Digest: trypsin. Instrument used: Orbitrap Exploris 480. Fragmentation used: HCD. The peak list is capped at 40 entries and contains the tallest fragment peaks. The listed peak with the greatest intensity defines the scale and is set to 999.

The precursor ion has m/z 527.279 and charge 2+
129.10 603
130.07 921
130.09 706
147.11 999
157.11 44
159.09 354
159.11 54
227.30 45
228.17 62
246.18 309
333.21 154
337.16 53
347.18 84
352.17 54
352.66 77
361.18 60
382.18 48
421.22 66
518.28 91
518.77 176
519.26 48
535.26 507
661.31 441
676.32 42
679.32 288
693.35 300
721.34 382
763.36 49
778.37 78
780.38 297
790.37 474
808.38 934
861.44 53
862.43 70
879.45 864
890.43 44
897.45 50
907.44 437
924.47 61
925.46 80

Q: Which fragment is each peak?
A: 147.11 = y1; 246.18 = y2; 333.21 = y3; 897.45 = y7; 421.22 = b3; 535.26 = b4; 721.34 = b5; 361.18 = b5++; 808.38 = b6; 907.44 = b7; 129.10 = y1-H2O; 130.09 = y1-NH3; 228.17 = y2-H2O; 352.17 = b5-H2O++; 352.66 = b5-NH3++; 790.37 = b6-H2O; 890.43 = b7-NH3; 693.35 = a5; 780.38 = a6; 879.45 = a7; 518.28 = parent-H2O++; 518.77 = parent-NH3++; 159.09 = W immonium

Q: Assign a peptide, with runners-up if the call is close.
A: {"RTYNWSVK": "very high, 99%"}